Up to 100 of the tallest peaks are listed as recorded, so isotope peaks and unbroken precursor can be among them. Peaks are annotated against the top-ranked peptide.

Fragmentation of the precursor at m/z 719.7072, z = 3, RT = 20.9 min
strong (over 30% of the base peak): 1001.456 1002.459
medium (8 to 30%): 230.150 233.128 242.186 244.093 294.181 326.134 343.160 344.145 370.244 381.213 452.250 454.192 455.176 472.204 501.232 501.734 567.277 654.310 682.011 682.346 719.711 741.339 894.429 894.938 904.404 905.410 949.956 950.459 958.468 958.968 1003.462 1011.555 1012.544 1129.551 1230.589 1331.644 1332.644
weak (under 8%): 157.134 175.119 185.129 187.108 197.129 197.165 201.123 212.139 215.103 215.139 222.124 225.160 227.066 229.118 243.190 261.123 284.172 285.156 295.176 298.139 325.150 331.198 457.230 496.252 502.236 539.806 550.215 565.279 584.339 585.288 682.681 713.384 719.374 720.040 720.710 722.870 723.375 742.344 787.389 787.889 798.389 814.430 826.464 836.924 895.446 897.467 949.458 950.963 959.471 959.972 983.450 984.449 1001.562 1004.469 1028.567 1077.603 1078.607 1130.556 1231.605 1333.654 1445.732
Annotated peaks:
ion	m/z
y2	294.181
y3	381.213
y4	452.250
y5	567.277
y6	654.310
y7	741.339
y8	904.404
y9	1001.456
y9(2+)	501.232
y10	1129.551
y10(2+)	565.279
y11	1230.589
y12	1331.644
y13(2+)	722.870
y14(2+)	787.389
y15(2+)	836.924
y16(2+)	894.429
y17(2+)	958.468
y18(3+)	682.011
b2	242.186
b3	370.244
b5	584.339
b6	713.384
b7	826.464
b9	1028.567
y9-18	983.450
y17-18(2+)	949.458
y17-17(2+)	949.956
b2-17	225.160
precursor(3+)	719.711
internal DV-28	187.108
internal IT-18	197.129
internal VE-28	201.123
internal TK-18	212.139
internal DV	215.103
internal IT	215.139
internal VE	229.118
internal TK	230.150
internal PY-28	233.128
internal QD	244.093
internal PY	261.123
internal DVE-18	326.134
internal TTK	331.198
internal QDV	343.160
internal DVE	344.145
internal DVEI	457.230
internal QDVE	472.204
internal PYSSD	550.215
b2 iso1	243.190
y9(2+) iso1	501.734
y9(2+) iso2	502.236
y18(3+) iso1	682.346
y18(3+) iso2	682.681
precursor(3+) iso1	720.040
y7 iso1	742.344
y14(2+) iso1	787.889
y16(2+) iso1	894.938
y16(2+) iso2	895.446
y8 iso1	905.410
y17-17(2+) iso1	950.459
y17-17(2+) iso2	950.963
y17(2+) iso1	958.968
y17(2+) iso2	959.471
y17(2+) iso3	959.972
y9-18 iso1	984.449
y9 iso1	1002.459
y9 iso2	1003.462
y9 iso3	1004.469
y10 iso1	1130.556
y12 iso1	1332.644
y12 iso2	1333.654
Rank 1: LKQDVEITTKPYSSDASFK 99%
Mods: none
Molecular formula: C96H153N23O33
Calculated monoisotopic mass: 2156.1001 Da
Error: -0.2 ppm
Matched intensity: 83%
Source protein: Extracellular protein (VSAL_II0252, B6EQM9)
Peptide ends: one end was not made by the enzyme

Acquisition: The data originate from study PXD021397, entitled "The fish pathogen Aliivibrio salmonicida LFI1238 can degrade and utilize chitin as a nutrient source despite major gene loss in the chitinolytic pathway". The specimen is from Aliivibrio salmonicida LFI1238. Experimental condition: strain: LFI1238; medium: minimal medium with 1% beta-chitin as sole carbon source; time: mid-exponential phase. Peptides were produced with trypsin as the protease. Which instrument and fragmentation? Q Exactive and HCD.